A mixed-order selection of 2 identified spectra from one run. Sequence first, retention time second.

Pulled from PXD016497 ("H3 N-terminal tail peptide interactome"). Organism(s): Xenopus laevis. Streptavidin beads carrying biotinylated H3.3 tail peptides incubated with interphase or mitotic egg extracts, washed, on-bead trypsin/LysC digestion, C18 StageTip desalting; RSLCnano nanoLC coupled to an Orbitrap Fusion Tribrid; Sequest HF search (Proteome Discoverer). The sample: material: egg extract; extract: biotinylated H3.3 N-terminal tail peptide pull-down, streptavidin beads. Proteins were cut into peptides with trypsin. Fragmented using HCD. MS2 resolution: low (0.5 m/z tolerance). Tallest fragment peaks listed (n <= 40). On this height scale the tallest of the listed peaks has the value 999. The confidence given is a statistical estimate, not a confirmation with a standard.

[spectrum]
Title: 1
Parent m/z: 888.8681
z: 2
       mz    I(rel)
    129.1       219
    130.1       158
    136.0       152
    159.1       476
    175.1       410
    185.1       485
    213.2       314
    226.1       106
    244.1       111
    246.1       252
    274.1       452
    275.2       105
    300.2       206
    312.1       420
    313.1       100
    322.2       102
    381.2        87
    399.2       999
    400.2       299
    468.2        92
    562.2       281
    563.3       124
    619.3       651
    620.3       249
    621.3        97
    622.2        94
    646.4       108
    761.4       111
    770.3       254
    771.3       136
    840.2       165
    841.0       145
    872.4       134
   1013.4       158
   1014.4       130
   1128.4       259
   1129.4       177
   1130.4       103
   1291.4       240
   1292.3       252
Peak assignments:
175.1  y1
312.1  y2
399.2  y3
562.2  y4
619.3  y5
770.3  y6
1013.4  y8
1128.4  y9
1291.4  y10
646.4  y10^2+
213.2  b2
300.2  b3
381.2  y3-18
468.2  b4-18
185.1  a2
136.0  Imm-Y
159.1  Imm-W
400.2  y3 iso1
563.3  y4 iso1
620.3  y5 iso1
771.3  y6 iso1
1014.4  y8 iso1
1129.4  y9 iso1
Interpretation: LVSWYDNEC(triox)GYSHR - 0.90
Retention time: 45.5 min

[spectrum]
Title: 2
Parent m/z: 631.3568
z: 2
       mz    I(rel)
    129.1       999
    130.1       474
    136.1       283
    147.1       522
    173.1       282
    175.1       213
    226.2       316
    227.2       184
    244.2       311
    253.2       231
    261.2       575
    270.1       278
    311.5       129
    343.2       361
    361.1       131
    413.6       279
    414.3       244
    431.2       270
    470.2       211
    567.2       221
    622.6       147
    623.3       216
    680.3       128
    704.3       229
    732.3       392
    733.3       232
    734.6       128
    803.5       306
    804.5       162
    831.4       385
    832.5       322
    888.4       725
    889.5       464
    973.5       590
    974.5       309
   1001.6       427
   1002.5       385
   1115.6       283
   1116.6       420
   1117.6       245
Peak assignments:
147.1  y1
261.2  y2
431.2  y4
732.3  y7
270.1  b2
831.4  b7
888.4  b8
1001.6  b9
1115.6  b10
129.1  y1-18
253.2  b2-17
704.3  a6
622.6  precursor-18^2+
623.3  precursor-17^2+
136.1  Imm-Y
733.3  y7 iso1
889.5  b8 iso1
Interpretation: IRYPMAVGLNK - 0.99
Retention time: 34.6 min